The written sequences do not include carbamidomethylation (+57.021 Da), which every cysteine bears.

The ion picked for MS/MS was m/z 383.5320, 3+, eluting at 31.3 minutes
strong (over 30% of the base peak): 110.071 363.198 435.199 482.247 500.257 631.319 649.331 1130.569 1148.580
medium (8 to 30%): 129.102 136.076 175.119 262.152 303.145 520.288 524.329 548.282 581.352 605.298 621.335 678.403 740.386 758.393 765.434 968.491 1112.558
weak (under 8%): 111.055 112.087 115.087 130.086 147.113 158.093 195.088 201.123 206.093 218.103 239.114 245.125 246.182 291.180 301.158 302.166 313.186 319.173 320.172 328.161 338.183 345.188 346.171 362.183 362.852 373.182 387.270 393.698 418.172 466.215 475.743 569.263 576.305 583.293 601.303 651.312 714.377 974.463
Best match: YRDLTHTSR, probability 0.99
Chemical formula: C48H77N17O16
Monoisotopic mass: 1147.5734 Da
Mass error: +0.7 ppm
Intensity explained: 69%
Bond coverage: 7 of 8
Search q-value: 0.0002
Measured neutral mass: 1147.574 Da
Fragment assignments: 110.071 [imm H], 112.087 [imm R-NH3], 136.076 [imm Y], 158.093 [y1-NH3+], 175.119 [y1+], 218.103 [b3++], 239.114 [internal-TH], 245.125 [y2-NH3+], 262.152 [y2+], 301.158 [y5++], 303.145 [b2-NH3+], 320.172 [b2+], 345.188 [y3-H2O+], 346.171 [y3-NH3+], 363.198 [y3+], 393.698 [b6++], 418.172 [b3-NH3+], 435.199 [b3+], 482.247 [y4-H2O+], 500.257 [y4+], 520.288 [a4+], 548.282 [b4+], 583.293 [y5-H2O+], 601.303 [y5+], 621.335 [a5+], 631.319 [b5-H2O+], 649.331 [b5+], 968.491 [y8-NH3+], 974.463 [b8+], 1148.580 [precursor+]

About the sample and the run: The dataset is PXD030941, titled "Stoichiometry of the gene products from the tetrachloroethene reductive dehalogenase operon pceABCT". The proteins had been digested by trypsin. Acquired on Orbitrap Exploris 480.